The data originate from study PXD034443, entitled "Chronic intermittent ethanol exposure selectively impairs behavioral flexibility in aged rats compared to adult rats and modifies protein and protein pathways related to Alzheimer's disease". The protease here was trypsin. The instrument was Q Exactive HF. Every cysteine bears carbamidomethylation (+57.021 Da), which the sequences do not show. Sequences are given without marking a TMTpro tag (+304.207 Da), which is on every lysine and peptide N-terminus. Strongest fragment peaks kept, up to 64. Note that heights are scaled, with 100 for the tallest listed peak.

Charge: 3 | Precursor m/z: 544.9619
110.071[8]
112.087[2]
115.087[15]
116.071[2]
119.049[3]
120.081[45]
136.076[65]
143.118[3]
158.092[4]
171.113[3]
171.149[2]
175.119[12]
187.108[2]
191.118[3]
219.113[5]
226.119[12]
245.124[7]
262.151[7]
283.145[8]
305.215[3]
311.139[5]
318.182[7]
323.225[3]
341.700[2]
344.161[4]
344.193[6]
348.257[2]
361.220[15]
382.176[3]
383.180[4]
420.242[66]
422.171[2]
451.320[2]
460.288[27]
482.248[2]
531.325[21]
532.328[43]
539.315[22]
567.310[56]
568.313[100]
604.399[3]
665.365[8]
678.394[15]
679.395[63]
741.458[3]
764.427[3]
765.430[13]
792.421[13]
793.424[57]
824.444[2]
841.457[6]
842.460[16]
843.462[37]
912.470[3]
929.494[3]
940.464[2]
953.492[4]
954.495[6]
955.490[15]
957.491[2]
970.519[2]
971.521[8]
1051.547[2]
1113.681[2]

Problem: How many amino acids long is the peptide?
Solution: Peptide length = 11 residues.

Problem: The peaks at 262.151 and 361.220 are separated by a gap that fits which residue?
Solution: Peak-to-peak difference 99.069; matches valine (V), residue mass 99.068.

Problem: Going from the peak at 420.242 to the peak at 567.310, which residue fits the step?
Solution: That is a gap of 147.068, so it matches phenylalanine (F) (residue mass 147.068).

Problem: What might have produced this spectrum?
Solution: DFPQYFAVVSR
Estimated confidence: 99%

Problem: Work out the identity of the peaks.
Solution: immonium R-NH3 at 112.087 | immonium F at 120.081 | immonium Y at 136.076 | internal AV-CO at 143.118 | y1-NH3 at 158.092 | internal AV at 171.113 | y1 at 175.119 | internal VS at 187.108 | internal FA-CO at 191.118 | internal FA at 219.113 | internal PQ at 226.119 | y2-NH3 at 245.124 | y2 at 262.151 | internal YF-CO at 283.145 | intact tag at 305.215 | internal YF at 311.139 | internal FAV at 318.182 | y3-NH3 at 344.193 | y3 at 361.220 | internal YFA at 382.176 | b1 at 420.242 | y4 at 460.288 | y5 at 531.325 | a2 at 539.315 | b2 at 567.310 | y6 at 678.394 | a4 at 764.427 | b4 at 792.421 | y7 at 841.457 | b5 at 955.490

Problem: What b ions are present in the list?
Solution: b1, b2, b4 and b5.

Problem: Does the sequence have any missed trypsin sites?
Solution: No missed cleavages.

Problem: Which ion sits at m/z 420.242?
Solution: The peak at m/z 420.242 is the ion b1, which here means the first residue (D), charge 1+.

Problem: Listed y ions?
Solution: y1, y2, y3, y4, y5, y6 and y7.